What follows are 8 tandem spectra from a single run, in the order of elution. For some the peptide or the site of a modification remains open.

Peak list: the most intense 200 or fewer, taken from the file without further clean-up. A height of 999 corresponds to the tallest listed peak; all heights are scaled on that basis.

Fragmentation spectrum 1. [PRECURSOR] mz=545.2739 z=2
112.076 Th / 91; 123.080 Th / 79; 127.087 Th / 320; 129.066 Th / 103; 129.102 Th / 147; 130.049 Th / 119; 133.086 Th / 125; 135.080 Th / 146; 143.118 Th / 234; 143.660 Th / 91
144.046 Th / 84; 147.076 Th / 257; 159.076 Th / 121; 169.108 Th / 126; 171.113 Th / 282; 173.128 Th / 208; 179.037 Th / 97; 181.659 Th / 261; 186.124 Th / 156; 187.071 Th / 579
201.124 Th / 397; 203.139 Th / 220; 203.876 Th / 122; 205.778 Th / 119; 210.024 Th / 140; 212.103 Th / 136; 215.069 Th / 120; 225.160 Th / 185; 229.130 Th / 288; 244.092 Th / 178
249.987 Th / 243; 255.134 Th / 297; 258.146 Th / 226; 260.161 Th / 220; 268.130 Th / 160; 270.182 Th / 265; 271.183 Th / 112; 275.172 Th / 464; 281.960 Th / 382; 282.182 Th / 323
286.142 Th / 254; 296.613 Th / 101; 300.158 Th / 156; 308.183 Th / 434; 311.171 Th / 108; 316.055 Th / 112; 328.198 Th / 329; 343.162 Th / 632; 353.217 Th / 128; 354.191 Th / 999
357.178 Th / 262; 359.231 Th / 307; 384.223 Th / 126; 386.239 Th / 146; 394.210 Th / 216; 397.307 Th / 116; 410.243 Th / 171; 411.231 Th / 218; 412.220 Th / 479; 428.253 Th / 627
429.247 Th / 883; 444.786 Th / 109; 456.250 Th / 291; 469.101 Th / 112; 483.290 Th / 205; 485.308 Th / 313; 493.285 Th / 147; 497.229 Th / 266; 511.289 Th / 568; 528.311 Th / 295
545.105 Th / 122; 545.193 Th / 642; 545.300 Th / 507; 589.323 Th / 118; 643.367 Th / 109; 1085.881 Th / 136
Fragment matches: nothing assigned
Suggested sequence: no peptide assigned

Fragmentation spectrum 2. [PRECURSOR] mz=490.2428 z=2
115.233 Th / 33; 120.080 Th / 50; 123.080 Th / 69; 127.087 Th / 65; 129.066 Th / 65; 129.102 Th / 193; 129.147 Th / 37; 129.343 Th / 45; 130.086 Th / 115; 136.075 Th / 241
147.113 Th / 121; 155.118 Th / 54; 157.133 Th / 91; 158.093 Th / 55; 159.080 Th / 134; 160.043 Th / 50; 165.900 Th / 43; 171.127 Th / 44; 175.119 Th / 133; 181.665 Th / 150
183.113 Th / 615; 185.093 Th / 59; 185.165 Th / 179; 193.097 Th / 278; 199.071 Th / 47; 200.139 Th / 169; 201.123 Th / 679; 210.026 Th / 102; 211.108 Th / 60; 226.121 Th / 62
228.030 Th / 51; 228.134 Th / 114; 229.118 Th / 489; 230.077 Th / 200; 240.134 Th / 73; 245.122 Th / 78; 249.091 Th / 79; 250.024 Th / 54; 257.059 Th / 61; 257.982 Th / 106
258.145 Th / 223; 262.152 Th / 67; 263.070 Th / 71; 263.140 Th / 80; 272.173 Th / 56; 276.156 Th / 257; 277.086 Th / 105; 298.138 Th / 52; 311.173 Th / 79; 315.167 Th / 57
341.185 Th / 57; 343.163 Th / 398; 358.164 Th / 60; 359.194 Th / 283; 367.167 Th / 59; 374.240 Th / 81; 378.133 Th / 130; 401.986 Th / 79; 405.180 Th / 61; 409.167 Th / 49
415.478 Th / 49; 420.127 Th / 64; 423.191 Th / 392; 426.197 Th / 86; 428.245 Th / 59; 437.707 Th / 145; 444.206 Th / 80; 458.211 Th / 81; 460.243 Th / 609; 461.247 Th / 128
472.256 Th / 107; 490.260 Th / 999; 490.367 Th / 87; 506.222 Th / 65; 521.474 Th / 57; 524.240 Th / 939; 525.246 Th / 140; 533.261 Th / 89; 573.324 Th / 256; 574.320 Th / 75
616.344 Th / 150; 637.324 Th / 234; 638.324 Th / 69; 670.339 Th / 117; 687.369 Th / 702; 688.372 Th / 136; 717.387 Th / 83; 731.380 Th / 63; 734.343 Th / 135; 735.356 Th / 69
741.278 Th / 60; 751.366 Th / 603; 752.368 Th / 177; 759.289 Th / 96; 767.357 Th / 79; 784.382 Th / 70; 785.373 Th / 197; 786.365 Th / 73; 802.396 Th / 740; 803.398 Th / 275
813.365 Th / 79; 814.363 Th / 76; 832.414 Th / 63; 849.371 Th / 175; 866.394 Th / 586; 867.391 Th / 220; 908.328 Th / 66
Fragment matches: 147.113 is y1; 276.156 is y2; 423.191 is y3; 524.240 is y4; 637.324 is y5; 751.366 is y6; 866.394 is y7; 229.118 is b2; 343.163 is b3; 129.102 is y1-H2O; 130.086 is y1-NH3; 258.145 is y2-H2O; 359.194 is y3-CH4SO; 405.180 is y3-H2O; 460.243 is y4-CH4SO; 573.324 is y5-CH4SO; 687.369 is y6-CH4SO; 734.343 is y6-NH3; 802.396 is y7-CH4SO; 849.371 is y7-NH3; 211.108 is b2-H2O; 201.123 is a2; 315.167 is a3; 378.133 is internal TM[Oxidation]E; 444.206 is internal DNLT; 461.247 is y4-CH4SO isotope; 525.246 is y4 isotope; 638.324 is y5 isotope; 688.372 is y6-CH4SO isotope; 752.368 is y6 isotope; 803.398 is y7-CH4SO isotope; 867.391 is y7 isotope
Suggested sequence: LDNLTM[Oxidation]EK
Estimated confidence: 99%
Alternative assignments: n/a
Source protein: Keratin, type I cytoskeletal 9 (KRT9, P35527) | Position in protein: 264-271 | Residues whose order the peaks leave open: none

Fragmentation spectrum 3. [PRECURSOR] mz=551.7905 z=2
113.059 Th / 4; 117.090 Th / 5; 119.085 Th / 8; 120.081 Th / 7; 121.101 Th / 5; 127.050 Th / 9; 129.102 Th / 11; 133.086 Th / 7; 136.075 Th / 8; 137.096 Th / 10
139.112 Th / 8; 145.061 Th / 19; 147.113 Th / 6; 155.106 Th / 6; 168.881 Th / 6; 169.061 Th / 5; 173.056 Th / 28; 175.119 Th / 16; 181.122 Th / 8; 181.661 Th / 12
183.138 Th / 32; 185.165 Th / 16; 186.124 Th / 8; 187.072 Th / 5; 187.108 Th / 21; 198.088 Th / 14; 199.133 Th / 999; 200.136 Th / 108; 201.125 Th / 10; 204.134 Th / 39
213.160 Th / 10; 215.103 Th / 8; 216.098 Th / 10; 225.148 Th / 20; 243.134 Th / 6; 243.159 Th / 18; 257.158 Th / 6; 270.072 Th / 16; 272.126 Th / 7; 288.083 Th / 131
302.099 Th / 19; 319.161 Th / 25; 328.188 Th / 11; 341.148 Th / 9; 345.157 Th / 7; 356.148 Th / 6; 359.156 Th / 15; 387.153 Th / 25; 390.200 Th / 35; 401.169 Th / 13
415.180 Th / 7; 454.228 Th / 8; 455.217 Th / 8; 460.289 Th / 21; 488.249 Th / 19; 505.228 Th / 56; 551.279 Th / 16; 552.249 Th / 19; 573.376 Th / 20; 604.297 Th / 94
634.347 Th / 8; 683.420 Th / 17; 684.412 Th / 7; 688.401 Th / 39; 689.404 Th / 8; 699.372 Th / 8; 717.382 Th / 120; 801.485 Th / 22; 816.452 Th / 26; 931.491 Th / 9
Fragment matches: 175.119 is y1; 460.289 is y4; 573.376 is y5; 688.401 is y6; 801.485 is y7; 173.056 is b2; 302.099 is b3; 415.180 is b4; 257.158 is y2-NH3; 145.061 is a2; 689.404 is y6 isotope
Suggested sequence: N[Deamidated]GELDISVVR
Estimated confidence: 85%
Alternative assignments: n/a
Source protein: HTH-type transcriptional regulator Mce2R (mce2R, P9WMG5) | Position in protein: 93-102 | Residues whose order the peaks leave open: N1-G2, S7-V9

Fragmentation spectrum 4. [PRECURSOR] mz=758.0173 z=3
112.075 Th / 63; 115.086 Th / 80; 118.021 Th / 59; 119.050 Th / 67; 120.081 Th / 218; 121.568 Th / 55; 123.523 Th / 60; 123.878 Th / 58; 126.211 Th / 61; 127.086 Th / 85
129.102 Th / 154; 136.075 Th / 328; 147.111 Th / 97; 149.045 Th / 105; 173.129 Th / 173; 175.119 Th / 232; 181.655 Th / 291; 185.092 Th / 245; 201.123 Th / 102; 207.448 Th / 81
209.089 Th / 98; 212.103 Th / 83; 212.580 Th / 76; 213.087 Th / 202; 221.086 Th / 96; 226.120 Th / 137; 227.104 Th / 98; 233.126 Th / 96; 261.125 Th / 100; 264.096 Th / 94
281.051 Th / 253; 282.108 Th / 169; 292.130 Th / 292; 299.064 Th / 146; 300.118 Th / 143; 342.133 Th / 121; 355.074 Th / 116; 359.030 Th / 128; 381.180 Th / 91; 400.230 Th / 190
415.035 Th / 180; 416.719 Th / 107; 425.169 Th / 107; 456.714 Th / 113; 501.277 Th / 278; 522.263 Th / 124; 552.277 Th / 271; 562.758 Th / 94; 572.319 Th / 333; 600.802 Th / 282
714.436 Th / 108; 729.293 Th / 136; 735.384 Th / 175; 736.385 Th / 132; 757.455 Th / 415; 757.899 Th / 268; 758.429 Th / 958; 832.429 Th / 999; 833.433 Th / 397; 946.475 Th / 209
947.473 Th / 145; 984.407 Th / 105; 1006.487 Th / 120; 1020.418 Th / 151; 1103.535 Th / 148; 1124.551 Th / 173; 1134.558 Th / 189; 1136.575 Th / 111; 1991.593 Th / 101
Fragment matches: 175.119 is y1; 400.230 is y4; 501.277 is y5; 572.319 is y6; 735.384 is y7; 832.429 is y8; 416.719 is y8^2+; 946.475 is y9; 1134.558 is y11; 213.087 is b2; 300.118 is b3; 282.108 is b3-H2O; 381.180 is b4-H2O; 729.293 is b7-H2O; 1020.418 is b10-H2O; 185.092 is a2; 212.103 is internal NP; 226.120 is internal GPA; 233.126 is internal PY-CO; 261.125 is internal PY; 292.130 is internal SFG; 120.081 is F immonium; 136.075 is Y immonium; 736.385 is y7 isotope; 833.433 is y8 isotope; 947.473 is y9 isotope
Suggested sequence: DPSVM[Oxidation]NSFGSVSTNPYATGPAR at M+1
Estimated confidence: 90%
Alternative assignments: n/a
Source protein: Uncharacterized protein Rv3778c (Rv3778c, P9WQ67) | Position in protein: 232-253 | Residues whose order the peaks leave open: D1-P2, V4-V11, S12-T13, G19-A21

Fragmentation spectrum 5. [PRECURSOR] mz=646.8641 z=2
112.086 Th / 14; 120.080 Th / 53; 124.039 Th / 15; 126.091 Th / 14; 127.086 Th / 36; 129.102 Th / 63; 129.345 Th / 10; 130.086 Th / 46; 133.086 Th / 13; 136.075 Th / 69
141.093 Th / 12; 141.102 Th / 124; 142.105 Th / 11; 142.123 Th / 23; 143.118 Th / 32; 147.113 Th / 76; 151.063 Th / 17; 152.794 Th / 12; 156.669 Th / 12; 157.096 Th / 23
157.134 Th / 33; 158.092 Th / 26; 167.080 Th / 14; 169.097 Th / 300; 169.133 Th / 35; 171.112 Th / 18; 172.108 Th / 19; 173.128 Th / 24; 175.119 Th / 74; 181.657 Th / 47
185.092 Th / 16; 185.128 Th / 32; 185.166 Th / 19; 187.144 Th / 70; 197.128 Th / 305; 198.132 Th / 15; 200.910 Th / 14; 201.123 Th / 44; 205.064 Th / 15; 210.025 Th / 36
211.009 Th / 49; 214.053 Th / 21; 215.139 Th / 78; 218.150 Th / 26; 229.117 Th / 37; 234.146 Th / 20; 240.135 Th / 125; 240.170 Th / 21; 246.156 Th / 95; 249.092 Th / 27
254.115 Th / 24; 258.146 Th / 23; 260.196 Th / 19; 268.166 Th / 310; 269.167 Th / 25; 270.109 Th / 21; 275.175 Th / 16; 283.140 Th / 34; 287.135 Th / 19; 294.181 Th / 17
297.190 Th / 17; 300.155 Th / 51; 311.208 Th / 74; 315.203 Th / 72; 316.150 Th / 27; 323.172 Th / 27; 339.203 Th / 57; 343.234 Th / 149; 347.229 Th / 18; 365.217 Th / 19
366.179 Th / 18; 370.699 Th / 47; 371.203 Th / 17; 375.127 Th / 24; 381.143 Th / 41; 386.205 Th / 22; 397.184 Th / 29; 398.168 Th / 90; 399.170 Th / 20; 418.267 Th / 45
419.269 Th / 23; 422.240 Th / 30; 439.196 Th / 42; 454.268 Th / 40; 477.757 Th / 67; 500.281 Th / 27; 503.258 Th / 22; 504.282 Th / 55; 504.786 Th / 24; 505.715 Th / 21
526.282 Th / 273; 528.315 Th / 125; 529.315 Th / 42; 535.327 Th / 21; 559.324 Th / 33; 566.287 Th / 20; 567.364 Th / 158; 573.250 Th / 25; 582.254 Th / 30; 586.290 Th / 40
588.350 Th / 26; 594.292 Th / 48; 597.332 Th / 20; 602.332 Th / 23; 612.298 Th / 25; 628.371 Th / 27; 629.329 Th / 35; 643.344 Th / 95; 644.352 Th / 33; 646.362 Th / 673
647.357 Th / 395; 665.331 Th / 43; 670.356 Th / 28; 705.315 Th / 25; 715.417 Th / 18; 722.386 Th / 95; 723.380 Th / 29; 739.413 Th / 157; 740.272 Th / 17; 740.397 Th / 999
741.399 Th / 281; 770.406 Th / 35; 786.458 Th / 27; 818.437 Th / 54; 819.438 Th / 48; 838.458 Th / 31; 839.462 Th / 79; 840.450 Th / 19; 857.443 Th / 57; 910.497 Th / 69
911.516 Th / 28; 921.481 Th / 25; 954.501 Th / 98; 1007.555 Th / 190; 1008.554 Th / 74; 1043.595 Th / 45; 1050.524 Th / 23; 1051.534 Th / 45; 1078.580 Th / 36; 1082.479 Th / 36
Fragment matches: 147.113 is y1; 343.234 is y3; 528.315 is y5; 643.344 is y6; 740.397 is y7; 370.699 is y7^2+; 839.462 is y8; 910.497 is y9; 1007.555 is y10; 504.282 is y10^2+; 1078.580 is y11; 215.139 is b2; 454.268 is b5; 129.102 is y1-H2O; 130.086 is y1-NH3; 723.380 is y7-NH3; 197.128 is b2-H2O; 268.166 is b3-H2O; 365.217 is b4-H2O; 535.327 is b6-H2O; 187.144 is a2; 141.102 is internal AP-CO; 143.118 is internal AV-CO; 169.097 is internal AP; 171.112 is internal AV; 240.135 is internal APA; 270.109 is internal PN[Deamidated]G; 283.140 is internal GQP; 339.203 is internal APAV; 398.168 is internal PN[Deamidated]GQ; 594.292 is internal PN[Deamidated]GQPV; 142.105 is internal AP-CO isotope; 198.132 is b2-H2O isotope; 269.167 is b3-H2O isotope; 371.203 is y7^2+ isotope; 399.170 is internal PN[Deamidated]GQ isotope; 504.786 is y10^2+ isotope; 529.315 is y5 isotope; 644.352 is y6 isotope; 741.399 is y7 isotope; 1008.554 is y10 isotope
Suggested sequence: LTAPAVPN[Deamidated]GQPVK
Estimated confidence: 99%
Alternative assignments: n/a
Source protein: Uncharacterized protein Rv2083 (Rv2083, P9WLK3) | Position in protein: 256-268 | Residues whose order the peaks leave open: L1-T2, G9-Q10, P11-V12

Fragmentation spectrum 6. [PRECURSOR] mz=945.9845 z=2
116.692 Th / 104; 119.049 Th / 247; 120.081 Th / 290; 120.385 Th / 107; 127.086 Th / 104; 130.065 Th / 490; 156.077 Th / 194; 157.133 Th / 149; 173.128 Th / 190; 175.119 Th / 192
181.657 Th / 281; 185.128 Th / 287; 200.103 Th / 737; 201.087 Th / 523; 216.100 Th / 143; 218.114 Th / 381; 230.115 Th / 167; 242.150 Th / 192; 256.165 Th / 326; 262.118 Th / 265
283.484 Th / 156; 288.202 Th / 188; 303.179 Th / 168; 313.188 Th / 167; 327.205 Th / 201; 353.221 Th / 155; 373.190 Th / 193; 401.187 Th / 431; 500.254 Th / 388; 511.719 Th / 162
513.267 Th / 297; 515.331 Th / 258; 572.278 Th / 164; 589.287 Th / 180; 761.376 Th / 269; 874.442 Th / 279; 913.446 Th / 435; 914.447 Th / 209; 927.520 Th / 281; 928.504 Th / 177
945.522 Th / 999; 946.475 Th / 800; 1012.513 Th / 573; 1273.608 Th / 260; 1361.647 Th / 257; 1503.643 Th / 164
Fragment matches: 218.114 is y2; 185.128 is b2; 256.165 is b3; 327.205 is b4; 513.267 is b6; 913.446 is b10; 1012.513 is b11; 200.103 is y2-H2O; 201.087 is y2-NH3; 313.188 is y3-H2O; 157.133 is a2; 401.187 is internal PM[Oxidation]GV; 500.254 is internal PM[Oxidation]GVV; 120.081 is F immonium; 914.447 is b10 isotope
Suggested sequence: LAAAADPM[Oxidation]GVVFNLSSLQA
Estimated confidence: 90%
Alternative assignments: n/a
Source protein: Conserved protein (Rv0911, I6XA34) | Position in protein: 239-257 | Residues whose order the peaks leave open: L1-A2, A5-D6, P7-V10, F12-L17, Q18-A19

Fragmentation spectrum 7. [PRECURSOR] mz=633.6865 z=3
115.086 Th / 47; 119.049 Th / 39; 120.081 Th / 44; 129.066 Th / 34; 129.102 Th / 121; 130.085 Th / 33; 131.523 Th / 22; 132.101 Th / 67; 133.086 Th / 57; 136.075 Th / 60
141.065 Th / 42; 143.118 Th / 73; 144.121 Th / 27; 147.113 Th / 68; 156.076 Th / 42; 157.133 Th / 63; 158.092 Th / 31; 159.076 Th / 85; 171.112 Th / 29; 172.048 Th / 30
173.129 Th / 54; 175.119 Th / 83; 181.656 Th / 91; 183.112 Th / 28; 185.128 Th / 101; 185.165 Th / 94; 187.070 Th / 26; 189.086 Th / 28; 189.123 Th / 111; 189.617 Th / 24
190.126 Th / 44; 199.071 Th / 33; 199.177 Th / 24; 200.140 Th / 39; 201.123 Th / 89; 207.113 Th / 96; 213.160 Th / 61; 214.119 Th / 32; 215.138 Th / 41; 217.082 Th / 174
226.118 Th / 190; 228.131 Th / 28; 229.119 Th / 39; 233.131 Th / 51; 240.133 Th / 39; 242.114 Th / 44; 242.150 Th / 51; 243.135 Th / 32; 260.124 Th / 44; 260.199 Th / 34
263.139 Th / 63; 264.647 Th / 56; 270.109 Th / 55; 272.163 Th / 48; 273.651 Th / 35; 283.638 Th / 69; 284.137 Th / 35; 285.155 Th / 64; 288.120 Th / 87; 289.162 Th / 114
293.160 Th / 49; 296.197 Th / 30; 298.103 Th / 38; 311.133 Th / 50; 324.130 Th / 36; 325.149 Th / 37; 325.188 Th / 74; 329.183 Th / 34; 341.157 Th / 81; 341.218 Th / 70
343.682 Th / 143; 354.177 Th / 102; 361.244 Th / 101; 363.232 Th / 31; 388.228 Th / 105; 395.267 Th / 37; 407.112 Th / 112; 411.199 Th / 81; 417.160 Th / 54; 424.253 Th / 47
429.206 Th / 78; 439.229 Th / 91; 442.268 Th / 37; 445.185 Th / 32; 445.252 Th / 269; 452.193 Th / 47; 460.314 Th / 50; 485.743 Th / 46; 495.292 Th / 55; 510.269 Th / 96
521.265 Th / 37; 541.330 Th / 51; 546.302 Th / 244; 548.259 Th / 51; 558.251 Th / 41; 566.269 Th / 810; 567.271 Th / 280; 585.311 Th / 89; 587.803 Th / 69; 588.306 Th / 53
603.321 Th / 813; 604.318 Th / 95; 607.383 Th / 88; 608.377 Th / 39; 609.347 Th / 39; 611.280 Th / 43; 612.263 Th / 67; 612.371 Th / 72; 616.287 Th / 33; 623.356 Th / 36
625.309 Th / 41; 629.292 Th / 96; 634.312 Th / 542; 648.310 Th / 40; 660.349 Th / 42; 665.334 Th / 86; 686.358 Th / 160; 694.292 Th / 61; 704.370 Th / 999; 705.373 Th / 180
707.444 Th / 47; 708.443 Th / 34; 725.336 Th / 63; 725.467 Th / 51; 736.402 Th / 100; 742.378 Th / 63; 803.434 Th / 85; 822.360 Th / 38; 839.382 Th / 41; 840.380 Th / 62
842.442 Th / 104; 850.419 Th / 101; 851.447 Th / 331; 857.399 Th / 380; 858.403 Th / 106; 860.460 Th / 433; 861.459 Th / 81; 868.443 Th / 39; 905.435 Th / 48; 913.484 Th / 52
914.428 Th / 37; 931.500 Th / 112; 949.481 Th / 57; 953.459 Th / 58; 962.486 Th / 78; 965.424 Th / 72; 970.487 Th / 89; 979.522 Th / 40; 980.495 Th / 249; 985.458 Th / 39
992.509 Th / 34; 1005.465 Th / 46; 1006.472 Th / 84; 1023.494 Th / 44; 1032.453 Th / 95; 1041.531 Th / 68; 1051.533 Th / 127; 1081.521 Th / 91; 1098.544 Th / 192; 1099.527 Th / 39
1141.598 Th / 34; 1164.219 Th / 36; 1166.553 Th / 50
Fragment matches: 156.076 is y1; 341.157 is y3; 566.269 is y5; 283.638 is y5^2+; 665.334 is y6; 850.419 is y8; 949.481 is y9; 587.803 is y11^2+; 213.160 is b2; 341.218 is b3; 442.268 is b4; 541.330 is b5; 612.371 is b6; 725.467 is b7; 324.130 is y3-NH3; 452.193 is y4-NH3; 648.310 is y6-NH3; 424.253 is b4-H2O; 707.444 is b7-H2O; 185.165 is a2; 567.271 is y5 isotope; 588.306 is y11^2+ isotope; 708.443 is b7-H2O isotope
Suggested sequence: VLQTVALPQVNAVPQQGH
Estimated confidence: 99%
Alternative assignments: n/a
Source protein: Chaperone MoxR1 (moxR1, Q79FN7) | Position in protein: 345-362 | Residues whose order the peaks leave open: V1-L2, P8-Q9, N11-A12, P14-Q15, Q16-G17

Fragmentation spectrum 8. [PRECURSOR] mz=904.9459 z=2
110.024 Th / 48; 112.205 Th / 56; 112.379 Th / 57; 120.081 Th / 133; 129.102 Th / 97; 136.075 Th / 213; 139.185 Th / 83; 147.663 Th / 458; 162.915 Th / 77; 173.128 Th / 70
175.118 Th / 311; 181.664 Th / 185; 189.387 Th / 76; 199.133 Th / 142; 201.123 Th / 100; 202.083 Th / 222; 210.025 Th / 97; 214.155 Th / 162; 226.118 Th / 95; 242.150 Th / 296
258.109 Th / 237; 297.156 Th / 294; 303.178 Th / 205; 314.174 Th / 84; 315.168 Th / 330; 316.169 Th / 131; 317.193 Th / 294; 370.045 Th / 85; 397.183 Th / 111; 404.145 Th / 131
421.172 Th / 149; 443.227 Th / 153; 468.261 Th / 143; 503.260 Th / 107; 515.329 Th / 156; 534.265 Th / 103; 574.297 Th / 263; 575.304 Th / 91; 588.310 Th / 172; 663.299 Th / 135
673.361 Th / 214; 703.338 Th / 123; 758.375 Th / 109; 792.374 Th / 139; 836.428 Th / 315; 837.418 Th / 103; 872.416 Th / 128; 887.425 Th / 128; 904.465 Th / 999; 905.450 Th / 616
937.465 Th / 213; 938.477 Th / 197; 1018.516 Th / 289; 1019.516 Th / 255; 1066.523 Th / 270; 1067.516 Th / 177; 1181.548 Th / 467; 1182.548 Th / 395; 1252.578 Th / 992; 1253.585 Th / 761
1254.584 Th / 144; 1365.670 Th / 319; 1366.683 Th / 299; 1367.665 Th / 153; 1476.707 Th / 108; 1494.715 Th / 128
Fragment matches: 175.118 is y1; 317.193 is y3; 503.260 is y5; 574.297 is y6; 673.361 is y7; 836.428 is y8; 937.465 is y9; 1066.523 is y10; 1181.548 is y11; 1252.578 is y12; 1365.670 is y13; 202.083 is b2; 315.168 is b3; 443.227 is b4; 1476.707 is y14-NH3; 297.156 is b3-H2O; 173.128 is internal SI-CO; 201.123 is internal SI; 214.155 is internal IQ-CO; 242.150 is internal IQ; 258.109 is internal AAD; 136.075 is Y immonium; 316.169 is b3 isotope; 575.304 is y6 isotope; 1182.548 is y11 isotope; 1253.585 is y12 isotope; 1254.584 is y12 2nd isotope; 1366.683 is y13 isotope
Suggested sequence: NSIQIADETYVAADAAR at M+1
Estimated confidence: 99%
Alternative assignments: n/a
Source protein: Polyketide cyclase / dehydrase and lipid transport (Rv2186c, O53520) | Position in protein: 2-18 | Residues whose order the peaks leave open: N1-S2, A13-D14

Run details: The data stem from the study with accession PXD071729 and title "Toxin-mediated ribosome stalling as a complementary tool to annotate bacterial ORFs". In terms of species, the sample is from Mycobacterium tuberculosis H37Rv. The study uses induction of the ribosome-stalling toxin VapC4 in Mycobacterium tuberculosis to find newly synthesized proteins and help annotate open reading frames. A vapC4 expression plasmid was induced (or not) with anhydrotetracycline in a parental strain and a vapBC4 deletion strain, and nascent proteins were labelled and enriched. Proteolysis: trypsin. Instrument: Orbitrap Eclipse.